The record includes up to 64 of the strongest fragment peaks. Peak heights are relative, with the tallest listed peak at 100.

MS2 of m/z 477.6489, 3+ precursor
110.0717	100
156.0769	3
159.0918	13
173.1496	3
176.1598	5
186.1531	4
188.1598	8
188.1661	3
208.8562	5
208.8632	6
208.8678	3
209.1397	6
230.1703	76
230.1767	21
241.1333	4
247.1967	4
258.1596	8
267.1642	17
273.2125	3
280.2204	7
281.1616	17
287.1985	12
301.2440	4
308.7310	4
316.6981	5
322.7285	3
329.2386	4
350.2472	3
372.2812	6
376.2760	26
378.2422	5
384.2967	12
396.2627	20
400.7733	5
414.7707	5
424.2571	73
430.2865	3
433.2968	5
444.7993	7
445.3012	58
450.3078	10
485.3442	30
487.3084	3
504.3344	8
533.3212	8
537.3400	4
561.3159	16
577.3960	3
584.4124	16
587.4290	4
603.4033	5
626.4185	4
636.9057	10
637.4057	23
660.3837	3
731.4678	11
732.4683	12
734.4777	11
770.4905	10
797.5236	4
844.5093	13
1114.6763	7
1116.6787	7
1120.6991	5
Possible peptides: {"[TMT6plex]-K[TMT6plex]GPSVQK[TMT6plex]": "strong, 90%"}
Chemical formula: C56[13C]12H118N13[15N]3O16; Matched intensity: 18%; Cleavages seen: 5 of 6; Neutral mass: 1429.925 Da
Labelled peaks: 376.2760 (y1); 504.3344 (y2); 603.4033 (y3); 844.5093 (y6); 587.4290 (b1); 322.7285 (b2(2+)); 414.7707 (b4(2+)); 487.3084 (y2-NH3); 230.1703 (cleaved tag)

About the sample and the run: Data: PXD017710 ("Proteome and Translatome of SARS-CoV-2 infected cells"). organism=Homo sapiens. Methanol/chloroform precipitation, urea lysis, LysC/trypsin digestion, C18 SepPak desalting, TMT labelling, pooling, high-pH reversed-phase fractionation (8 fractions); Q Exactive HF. Experimental condition: run type: fraction series; material: cells; fraction: 7. Proteolysis: trypsin. Instrument = Q Exactive HF; fragmentation = HCD.